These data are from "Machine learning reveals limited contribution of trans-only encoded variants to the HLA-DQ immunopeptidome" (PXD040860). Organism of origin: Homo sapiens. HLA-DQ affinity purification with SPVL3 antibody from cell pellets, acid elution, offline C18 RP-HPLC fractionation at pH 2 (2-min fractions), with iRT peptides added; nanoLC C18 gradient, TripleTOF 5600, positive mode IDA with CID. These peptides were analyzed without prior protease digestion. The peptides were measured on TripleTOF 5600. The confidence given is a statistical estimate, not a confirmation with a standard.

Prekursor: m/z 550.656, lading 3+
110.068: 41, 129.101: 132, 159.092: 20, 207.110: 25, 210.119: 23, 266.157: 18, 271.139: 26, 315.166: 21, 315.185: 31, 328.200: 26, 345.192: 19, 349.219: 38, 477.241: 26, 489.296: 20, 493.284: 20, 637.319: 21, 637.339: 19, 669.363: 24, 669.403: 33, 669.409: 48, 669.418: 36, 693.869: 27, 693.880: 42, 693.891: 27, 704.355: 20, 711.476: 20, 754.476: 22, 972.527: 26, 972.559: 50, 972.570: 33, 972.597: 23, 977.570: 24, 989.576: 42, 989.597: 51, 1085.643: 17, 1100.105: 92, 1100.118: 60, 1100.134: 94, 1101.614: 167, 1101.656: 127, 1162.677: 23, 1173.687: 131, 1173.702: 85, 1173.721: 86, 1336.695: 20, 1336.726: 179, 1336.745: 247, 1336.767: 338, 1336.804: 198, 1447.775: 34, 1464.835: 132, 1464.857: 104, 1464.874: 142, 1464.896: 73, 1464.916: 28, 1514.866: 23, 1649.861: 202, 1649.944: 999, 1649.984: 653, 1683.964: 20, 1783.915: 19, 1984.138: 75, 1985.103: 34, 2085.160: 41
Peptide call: NAKYAISMARKIGAR 0.90
Calculated mass: 1648.9195 Da; Share of listed intensity explained: 30%; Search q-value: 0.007; Protein: Plastin-2 (LCP1, P13796); Protein positions: 582-596; Organism: Homo sapiens; Order not fixed by the main ion series: N1-A2, A5-I6, S7-R15
Interpreted peaks: 989.576 -> y9 | 1173.687 -> y11 | 1336.745 -> y12 | 1464.857 -> y13 | 477.241 -> b4 | 754.476 -> y7-NH3 | 972.527 -> y9-NH3 | 1085.643 -> y10-NH3 | 1447.775 -> y13-NH3 | 693.891 -> b13-H2O 2+ | 1649.944 -> precursor